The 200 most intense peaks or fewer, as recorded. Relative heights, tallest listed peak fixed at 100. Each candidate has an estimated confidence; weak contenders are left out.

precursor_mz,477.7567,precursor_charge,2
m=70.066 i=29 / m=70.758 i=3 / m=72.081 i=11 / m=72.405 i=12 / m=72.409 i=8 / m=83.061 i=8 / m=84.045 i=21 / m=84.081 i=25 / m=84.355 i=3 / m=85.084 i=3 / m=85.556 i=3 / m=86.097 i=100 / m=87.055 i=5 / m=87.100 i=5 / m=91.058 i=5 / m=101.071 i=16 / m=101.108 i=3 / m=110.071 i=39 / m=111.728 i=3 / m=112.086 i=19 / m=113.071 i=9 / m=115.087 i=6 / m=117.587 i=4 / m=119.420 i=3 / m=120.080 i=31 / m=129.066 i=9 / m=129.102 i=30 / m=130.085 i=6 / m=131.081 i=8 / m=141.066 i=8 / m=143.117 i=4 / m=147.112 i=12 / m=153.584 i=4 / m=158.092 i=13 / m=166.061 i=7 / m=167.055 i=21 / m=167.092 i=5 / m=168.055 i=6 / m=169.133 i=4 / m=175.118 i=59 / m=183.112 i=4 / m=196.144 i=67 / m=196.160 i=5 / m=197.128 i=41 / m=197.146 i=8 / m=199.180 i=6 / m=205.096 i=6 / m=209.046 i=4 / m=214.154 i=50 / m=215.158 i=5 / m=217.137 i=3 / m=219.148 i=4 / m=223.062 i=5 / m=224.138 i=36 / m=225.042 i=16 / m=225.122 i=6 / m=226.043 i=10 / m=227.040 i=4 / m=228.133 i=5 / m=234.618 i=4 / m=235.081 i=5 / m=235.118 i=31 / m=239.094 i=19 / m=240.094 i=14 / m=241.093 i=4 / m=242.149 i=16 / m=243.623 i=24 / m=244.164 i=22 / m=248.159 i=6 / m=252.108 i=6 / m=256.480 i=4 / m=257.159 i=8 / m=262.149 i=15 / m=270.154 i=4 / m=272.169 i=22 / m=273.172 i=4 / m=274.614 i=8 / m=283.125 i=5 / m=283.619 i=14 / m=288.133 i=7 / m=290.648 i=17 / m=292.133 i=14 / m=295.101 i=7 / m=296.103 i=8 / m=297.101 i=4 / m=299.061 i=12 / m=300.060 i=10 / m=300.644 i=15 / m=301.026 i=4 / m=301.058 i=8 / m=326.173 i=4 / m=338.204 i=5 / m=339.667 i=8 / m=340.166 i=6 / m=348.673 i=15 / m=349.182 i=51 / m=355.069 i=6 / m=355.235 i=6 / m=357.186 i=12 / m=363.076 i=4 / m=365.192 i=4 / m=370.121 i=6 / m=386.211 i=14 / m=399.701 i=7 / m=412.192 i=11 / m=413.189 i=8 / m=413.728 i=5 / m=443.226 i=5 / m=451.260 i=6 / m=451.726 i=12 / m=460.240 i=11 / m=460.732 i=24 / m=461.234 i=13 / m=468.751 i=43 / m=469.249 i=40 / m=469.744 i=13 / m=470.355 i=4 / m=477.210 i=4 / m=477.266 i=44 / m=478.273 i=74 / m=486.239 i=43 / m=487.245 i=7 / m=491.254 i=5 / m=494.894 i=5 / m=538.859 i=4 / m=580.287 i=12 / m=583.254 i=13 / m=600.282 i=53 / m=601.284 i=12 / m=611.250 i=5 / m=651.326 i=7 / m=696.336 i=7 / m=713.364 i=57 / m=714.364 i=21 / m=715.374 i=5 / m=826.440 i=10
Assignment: QLLNHSSR (0.99)
Elemental formula: C39H67N15O13; Share of listed intensity explained: 50%; Cleavages seen: 7 of 7; Source protein: Putative Response regulator with HD domain (NITMOv2_1447, A0A0K2GAG8); Residues: 196-203; Organism: Nitrospira moscoviensis; Measured neutral mass: 953.499 Da; Order taken from the database: none
Identified fragments: 86.097: imm L/I, 478.273: int LLNH, 175.118: y1, 713.364: y6, 600.282: y5, 349.182: y3, 214.154: a2, 468.751: prec-H2O^2, 486.239: y4, 469.249: prec-H2O^2 iso1, 110.071: imm H, 224.138: b2-H2O, 243.623: y4^2, 84.045: imm Q-NH3, 714.364: y6 iso1, 112.086: imm R-NH3, 242.149: b2, 101.071: a1, 300.644: y5^2, 348.673: y6-NH3^2, 262.149: y2, 292.133: y5-NH3^2, 583.254: y5-NH3, 158.092: y1-NH3, 601.284: y5 iso1, 357.186: y6^2, 826.440: y7, 696.336: y6-NH3, 487.245: y4 iso1, 355.235: b3, 252.108: int NH, 225.122: b2-NH3, 451.260: b4-H2O, 715.374: y6 iso2, 413.728: y7^2, 87.100: imm L/I iso1, 87.055: imm N, 215.158: a2 iso1, 338.204: b3-NH3, 228.133: int LN, 234.618: y4-H2O^2, 365.192: int LNH

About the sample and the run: This one is from Nitrospira moscoviensis. Conditions of this sample: run type: fraction series; strain: M-1; genome: NZ_CP011801.1; material: cells; medium: NOB mineral salts medium with nitrite; setting: membrane bioreactor, steady state; extract: soluble protein fraction, high pH reversed-phase fractionated; fraction: high pH fraction 3. Protease for the digest: trypsin. The mass spectrometer used for acquisition was Q Exactive.